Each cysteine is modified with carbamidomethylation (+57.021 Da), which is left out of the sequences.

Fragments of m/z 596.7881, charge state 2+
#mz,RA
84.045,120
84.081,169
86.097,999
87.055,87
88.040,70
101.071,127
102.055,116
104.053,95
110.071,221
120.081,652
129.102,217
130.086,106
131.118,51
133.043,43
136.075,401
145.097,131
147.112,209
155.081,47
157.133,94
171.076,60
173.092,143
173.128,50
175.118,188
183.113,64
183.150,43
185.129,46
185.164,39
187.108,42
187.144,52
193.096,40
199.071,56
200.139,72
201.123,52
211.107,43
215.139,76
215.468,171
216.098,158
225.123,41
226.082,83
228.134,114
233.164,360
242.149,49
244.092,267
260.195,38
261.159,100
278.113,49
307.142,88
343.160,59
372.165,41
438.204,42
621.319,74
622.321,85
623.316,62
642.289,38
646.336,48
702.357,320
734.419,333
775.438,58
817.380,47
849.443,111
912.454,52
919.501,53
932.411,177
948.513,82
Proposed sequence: FLDDPEMVAR - 90%
Modifications: none | Chemical formula: C52H81N13O17S | Precursor error: +1.9 ppm | Cleavages seen: 4 of 9 | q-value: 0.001 | Neutral mass: 1191.562 Da
Matched peaks:
86.097: L/I immonium
120.081: F immonium
233.164: a_2
702.357: y_6
175.118: y_1
932.411: y_8
84.045: E-H2O immonium
102.055: E immonium
261.159: b_2
104.053: M immonium
88.040: D immonium
817.380: y_7
Likely also present: NEVDPTLTFR, 2+, precursor 596.30. Ions: b_2 244.092, b_3 343.160, y_6 734.419, y_7 849.443, y_8 948.513

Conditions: Proteolytic enzyme: trypsin. Acquired on Q Exactive HF-X with HCD.